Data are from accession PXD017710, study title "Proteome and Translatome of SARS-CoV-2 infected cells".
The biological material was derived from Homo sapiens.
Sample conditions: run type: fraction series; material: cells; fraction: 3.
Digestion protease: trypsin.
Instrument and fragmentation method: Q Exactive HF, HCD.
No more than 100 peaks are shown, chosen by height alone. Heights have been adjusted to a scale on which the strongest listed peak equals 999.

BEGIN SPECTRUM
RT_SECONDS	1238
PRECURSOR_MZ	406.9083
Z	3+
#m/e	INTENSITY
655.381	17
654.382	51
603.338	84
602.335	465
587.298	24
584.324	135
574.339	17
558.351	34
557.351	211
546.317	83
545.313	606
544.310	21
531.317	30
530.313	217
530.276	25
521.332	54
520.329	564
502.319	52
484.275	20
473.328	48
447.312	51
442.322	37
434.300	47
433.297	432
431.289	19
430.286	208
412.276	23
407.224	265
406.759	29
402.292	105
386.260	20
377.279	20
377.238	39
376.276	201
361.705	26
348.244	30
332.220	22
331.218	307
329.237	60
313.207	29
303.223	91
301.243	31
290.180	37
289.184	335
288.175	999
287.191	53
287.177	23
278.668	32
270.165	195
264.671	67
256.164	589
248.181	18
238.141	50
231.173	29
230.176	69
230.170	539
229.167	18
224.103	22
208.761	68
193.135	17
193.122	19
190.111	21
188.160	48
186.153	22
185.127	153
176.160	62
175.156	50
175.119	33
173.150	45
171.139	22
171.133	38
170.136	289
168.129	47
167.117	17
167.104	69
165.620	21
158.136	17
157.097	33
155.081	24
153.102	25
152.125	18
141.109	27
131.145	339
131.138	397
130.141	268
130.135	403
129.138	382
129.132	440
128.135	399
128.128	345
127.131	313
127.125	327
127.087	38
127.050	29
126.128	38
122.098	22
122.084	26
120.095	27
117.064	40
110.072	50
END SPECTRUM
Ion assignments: y1+ 376.276, y2+ 433.297, y3+ 520.329, b1+ 331.218, b2+ 430.286, b3+ 545.313, b4+ 602.335, y3-H2O+ 502.319, b2-H2O+ 412.276, b4-H2O+ 584.324, a1+ 303.223, a2+ 402.292, a4+ 574.339, whole tag 230.170, tag reporter 126.128, tag reporter 127.125, tag reporter 127.131, tag reporter 128.128, tag reporter 128.135, tag reporter 129.132, tag reporter 129.138, tag reporter 130.135, tag reporter 130.141, tag reporter 131.138, tag reporter 131.145, whole tag iso1 231.173, b1+ iso1 332.220, y1+ iso1 377.279, b2+ iso1 431.289, y2+ iso1 434.300, y3+ iso1 521.332, b3+ iso1 546.317, b4+ iso1 603.338
Candidates:
1. [+229.1629]-TVDGPSGK[+229.1629] [0.99]
Modified residues: a TMT 6/10/11-plex tag on the N-terminus and a TMT 6/10/11-plex tag on K8
Chemical formula: C47[13C]8H93N11[15N]2O17
Calculated mass: 1217.7021 Da
Share of listed intensity explained: 60%
Bonds covered: 7 of 7
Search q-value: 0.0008
Source protein: Glyceraldehyde-3-phosphate dehydrogenase (GAPDH, P04406)
Location: 187-194
Order not fixed by the main ion series: none